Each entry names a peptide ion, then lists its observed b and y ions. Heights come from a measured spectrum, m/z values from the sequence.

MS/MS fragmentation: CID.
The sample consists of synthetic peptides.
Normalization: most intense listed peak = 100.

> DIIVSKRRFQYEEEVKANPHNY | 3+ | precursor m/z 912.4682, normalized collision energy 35
296.124, 2 "y2"
342.202, 2 "b3"
358.162, 1 "y6^2+"
406.753, 1 "b7^2+"
422.209, 1 "y7^2+"
433.183, 5 "y3"
441.271, 1 "b4"
484.804, 1 "b8^2+"
528.303, 2 "b5"
530.236, 12 "y4"
536.265, 1 "y9^2+"
558.338, 3 "b9^2+"
622.367, 2 "b10^2+"
644.279, 2 "y5"
656.398, 1 "b6"
665.307, 1 "y11^2+"
715.316, 11 "y6"
746.839, 1 "y12^2+"
768.420, 19 "b12^2+"
812.499, 4 "b7"
832.941, 10 "b13^2+"
843.411, 10 "y7"
884.402, 2 "y14^2+"
897.463, 22 "b14^2+"
942.479, 6 "y8"
946.997, 10 "b15^2+"
962.453, 3 "y15^2+"
968.600, 1 "b8"
1011.044, 18 "b16^2+"
1046.563, 11 "b17^2+"
1071.522, 4 "y9"
1103.584, 100 "b18^2+"
1104.551, 35 "y17^2+"
1115.668, 1 "b9"
1148.067, 1 "y18^2+"
1152.111, 12 "b19^2+"
1197.601, 2 "y19^2+"
1200.564, 3 "y10"
1220.640, 10 "b20^2+"
1243.727, 4 "b10"
1254.143, 1 "y20^2+"
1277.662, 1 "b21^2+"
1310.685, 1 "y21^2+"
1329.607, 1 "y11"
1406.790, 1 "b11"
1492.670, 1 "y12"
1535.833, 1 "b12"
1620.729, 1 "y13"

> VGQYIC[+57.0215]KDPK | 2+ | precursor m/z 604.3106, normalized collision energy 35
244.166, 42 "y2"
285.156, 1 "b3"
359.193, 1 "y3"
448.219, 1 "b4"
462.236, 1 "y7^2+"
482.731, 1 "b8^2+"
487.287, 1 "y4"
526.266, 1 "y8^2+"
531.258, 1 "b9^2+"
554.776, 2 "y9^2+"
561.303, 1 "b5"
647.318, 2 "y5"
721.334, 1 "b6"
760.402, 2 "y6"
849.429, 2 "b7"
923.466, 2 "y7"
964.456, 100 "b8"
1051.524, 1 "y8"
1061.508, 1 "b9"

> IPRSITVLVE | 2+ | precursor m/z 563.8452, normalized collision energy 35
211.144, 1 "b2"
247.129, 17 "y2"
360.213, 4 "y3"
367.245, 4 "b3"
384.242, 15 "b7^2+"
440.784, 32 "b8^2+"
454.277, 6 "b4"
459.281, 4 "y4"
490.319, 100 "b9^2+"
507.303, 12 "y9^2+"
567.361, 1 "b5"
668.409, 4 "b6"
760.445, 1 "y7"
767.477, 19 "b7"
880.561, 40 "b8"
979.630, 18 "b9"
1013.599, 1 "y9"

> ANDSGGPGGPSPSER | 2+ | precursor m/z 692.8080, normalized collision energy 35
301.114, 6 "b3"
304.162, 4 "y2"
365.180, 2 "y7^2+"
388.146, 6 "b4"
391.194, 4 "y3"
442.217, 13 "y9^2+"
445.168, 5 "b5"
470.728, 7 "y10^2+"
488.246, 86 "y4"
499.239, 4 "y11^2+"
502.189, 13 "b6"
542.755, 9 "y12^2+"
575.278, 7 "y5"
599.242, 2 "b7"
600.268, 20 "y13^2+"
656.263, 11 "b8"
657.289, 9 "y14^2+"
672.331, 88 "y6"
713.285, 15 "b9"
729.353, 56 "y7"
786.374, 12 "y8"
810.338, 1 "b10"
883.427, 100 "y9"
897.370, 24 "b11"
940.448, 37 "y10"
994.422, 1 "b12"
997.470, 35 "y11"
1081.454, 2 "b13"
1084.502, 17 "y12"
1199.529, 8 "y13"
1210.497, 7 "b14"

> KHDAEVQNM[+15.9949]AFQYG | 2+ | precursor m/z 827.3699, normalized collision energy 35
239.103, 1 "y2"
266.161, 1 "b2"
367.161, 4 "y3"
381.188, 2 "b3"
452.225, 2 "b4"
514.230, 2 "y4"
535.240, 2 "b9^2+"
570.759, 4 "b10^2+"
581.268, 8 "b5"
585.267, 2 "y5"
644.293, 14 "b11^2+"
680.336, 17 "b6"
708.322, 58 "b12^2+"
732.302, 3 "y6"
763.322, 4 "y13^2+"
789.854, 100 "b13^2+"
808.395, 13 "b7"

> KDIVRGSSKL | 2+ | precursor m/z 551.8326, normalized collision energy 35
244.129, 5 "b2"
260.197, 4 "y2"
306.695, 1 "b5^2+"
324.195, 1 "y6^2+"
347.229, 3 "y3"
357.213, 3 "b3"
378.722, 1 "b7^2+"
422.238, 3 "b8^2+"
430.272, 10 "y8^2+"
434.261, 1 "y4"
456.282, 3 "b4"
486.285, 100 "b9^2+"
487.785, 27 "y9^2+"
491.282, 3 "y5"
612.383, 5 "b5"
647.383, 6 "y6"
669.404, 1 "b6"
746.452, 9 "y7"
756.436, 3 "b7"
843.468, 20 "b8"
859.536, 21 "y8"
971.563, 1 "b9"
974.563, 19 "y9"

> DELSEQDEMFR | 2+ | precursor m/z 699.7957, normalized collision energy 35
245.077, 29 "b2"
322.187, 20 "y2"
349.152, 1 "y5^2+"
358.161, 25 "b3"
413.182, 1 "y6^2+"
445.193, 14 "b4"
453.228, 28 "y3"
477.703, 2 "y7^2+"
521.219, 3 "y8^2+"
574.235, 8 "b5"
577.761, 76 "y9^2+"
582.270, 27 "y4"
642.282, 2 "y10^2+"
697.297, 1 "y5"
702.294, 1 "b6"
817.321, 8 "b7"
825.356, 46 "y6"
946.364, 14 "b8"
954.399, 41 "y7"
1041.431, 100 "y8"
1077.404, 17 "b9"
1154.515, 20 "y9"
1224.473, 11 "b10"